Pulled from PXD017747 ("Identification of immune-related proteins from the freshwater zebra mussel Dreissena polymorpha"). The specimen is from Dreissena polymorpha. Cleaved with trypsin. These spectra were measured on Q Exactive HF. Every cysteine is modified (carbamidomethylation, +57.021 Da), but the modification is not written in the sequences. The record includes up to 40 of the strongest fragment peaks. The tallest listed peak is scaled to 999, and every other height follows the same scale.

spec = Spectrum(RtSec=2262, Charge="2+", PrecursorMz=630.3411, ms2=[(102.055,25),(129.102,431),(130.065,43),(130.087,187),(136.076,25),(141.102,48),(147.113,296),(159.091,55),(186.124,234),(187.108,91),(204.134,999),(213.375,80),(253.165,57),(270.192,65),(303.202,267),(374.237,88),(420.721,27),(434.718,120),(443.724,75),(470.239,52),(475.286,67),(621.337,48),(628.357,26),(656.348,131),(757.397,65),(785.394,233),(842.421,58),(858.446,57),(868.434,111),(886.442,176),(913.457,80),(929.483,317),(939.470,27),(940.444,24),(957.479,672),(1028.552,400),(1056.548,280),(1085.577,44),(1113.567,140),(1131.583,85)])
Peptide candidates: unknown